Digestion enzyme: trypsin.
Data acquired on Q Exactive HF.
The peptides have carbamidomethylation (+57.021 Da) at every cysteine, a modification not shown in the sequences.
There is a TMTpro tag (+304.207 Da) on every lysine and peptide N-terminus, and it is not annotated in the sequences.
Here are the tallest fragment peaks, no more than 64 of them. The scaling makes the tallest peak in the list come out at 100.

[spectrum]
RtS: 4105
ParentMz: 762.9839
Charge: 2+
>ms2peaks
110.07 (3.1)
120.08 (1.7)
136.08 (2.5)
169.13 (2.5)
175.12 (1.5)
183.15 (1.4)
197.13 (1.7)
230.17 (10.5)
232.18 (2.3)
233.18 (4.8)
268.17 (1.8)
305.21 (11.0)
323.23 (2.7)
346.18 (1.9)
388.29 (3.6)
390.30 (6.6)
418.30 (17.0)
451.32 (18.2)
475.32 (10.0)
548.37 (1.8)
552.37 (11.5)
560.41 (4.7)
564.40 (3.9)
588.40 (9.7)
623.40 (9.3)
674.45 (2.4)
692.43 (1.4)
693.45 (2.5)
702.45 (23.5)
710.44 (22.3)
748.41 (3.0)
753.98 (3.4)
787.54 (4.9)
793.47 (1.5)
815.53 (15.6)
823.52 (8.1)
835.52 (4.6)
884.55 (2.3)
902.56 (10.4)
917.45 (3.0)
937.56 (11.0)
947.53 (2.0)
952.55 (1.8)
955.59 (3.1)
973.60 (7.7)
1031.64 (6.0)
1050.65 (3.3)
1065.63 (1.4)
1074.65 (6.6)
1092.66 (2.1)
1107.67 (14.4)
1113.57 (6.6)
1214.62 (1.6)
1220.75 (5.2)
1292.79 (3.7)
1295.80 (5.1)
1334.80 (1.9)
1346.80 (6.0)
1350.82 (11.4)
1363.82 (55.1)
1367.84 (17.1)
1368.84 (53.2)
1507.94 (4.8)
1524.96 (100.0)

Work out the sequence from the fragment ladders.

Neutral mass 1523.953 Da (precursor m/z 762.9839, 2+).

y series, read from the C-terminus, starting from water plus a proton (19.018):
y1 451.32: +432.30 = K(+304.21)
y2 552.37: +101.05 = T
y3 623.40: +71.03 = A
y4 710.44: +87.04 = S
y5 823.52: +113.08 = L/I
y6 937.56: +114.04 = N
y7 1050.65: +113.09 = L/I
y8 1107.67: +57.02 = G
Delta mass, final y ion to intact peptide (MH+): 417.29 = L/I with the terminal +304.21

b ladder as read from the N-terminus, with a proton (1.007) as the base:
b1 418.30: +417.29 = L/I with the terminal +304.21
b2 475.32: +57.02 = G
b3 588.40: +113.08 = L/I
b4 702.45: +114.05 = N
b5 815.53: +113.08 = L/I
b6 902.56: +87.03 = S
b7 973.60: +71.04 = A
b8 1074.65: +101.05 = T
MH+ minus water minus the last b ion: 432.30 = K(+304.21)

Peptide: LGLNISATK | calculated mass: 1523.953 Da. The ladders do not distinguish L from I.

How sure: 0.99
Peak assignments:
1524.96: precursor
702.45: b_4
710.44: y_4
451.32: y_1
418.30: b_1
815.53: b_5
1107.67: y_8
552.37: y_2
305.21: cleaved tag
937.56: y_6
902.56: b_6
475.32: b_2
588.40: b_3
623.40: y_3
823.52: y_5
973.60: b_7
390.30: a_1
1074.65: b_8
787.54: a_5
560.41: a_3
753.98: precursor-H2O++
1050.65: y_7
955.59: b_7-H2O
674.45: a_4
884.55: b_6-H2O
692.43: y_4-H2O